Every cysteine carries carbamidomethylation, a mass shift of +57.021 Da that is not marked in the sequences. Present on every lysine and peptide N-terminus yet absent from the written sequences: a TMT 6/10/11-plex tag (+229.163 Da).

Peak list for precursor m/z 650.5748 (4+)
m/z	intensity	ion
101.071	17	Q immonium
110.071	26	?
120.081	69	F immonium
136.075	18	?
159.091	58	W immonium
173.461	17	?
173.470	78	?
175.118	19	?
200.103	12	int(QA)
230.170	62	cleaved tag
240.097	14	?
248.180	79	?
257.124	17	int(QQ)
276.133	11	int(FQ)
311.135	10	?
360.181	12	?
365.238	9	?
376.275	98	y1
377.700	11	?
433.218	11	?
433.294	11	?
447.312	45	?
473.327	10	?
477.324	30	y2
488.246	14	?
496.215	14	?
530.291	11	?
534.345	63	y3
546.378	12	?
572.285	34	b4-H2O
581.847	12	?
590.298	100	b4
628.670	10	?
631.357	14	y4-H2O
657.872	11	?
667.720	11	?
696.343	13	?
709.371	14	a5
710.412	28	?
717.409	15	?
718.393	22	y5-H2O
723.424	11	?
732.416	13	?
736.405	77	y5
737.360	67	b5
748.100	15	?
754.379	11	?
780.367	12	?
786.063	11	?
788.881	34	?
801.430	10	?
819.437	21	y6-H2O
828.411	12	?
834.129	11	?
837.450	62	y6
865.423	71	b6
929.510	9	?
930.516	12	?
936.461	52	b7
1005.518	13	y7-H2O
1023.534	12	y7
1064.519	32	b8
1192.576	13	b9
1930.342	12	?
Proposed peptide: DGSTFQAQQQANAWTSN(+0.98)GTK (confidence 95%)
Modifications: deamidation on N17; Chemical formula: C105[13C]8H173N29[15N]2O39; Mass error: -0.6 ppm; Bonds covered: 12 of 19; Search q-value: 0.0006; From protein: Uncharacterized protein (CTHT_0060120, G0SEY3); Neutral mass: 2598.270 Da; Residues whose order the peaks leave open: D1-T4, Q10-A13, S16-N17

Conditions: Sample: Thermochaetoides thermophila. Recorded for this sample: strain: CGMCC 3.17990; material: mycelium; medium: CCM medium; time: 3 days growth; temperature: 30, 50 and 55 °C mixed in one TMT set; fraction: 15. The enzyme used for digestion was trypsin. Precursors were fragmented using HCD; instrument: Q Exactive Plus.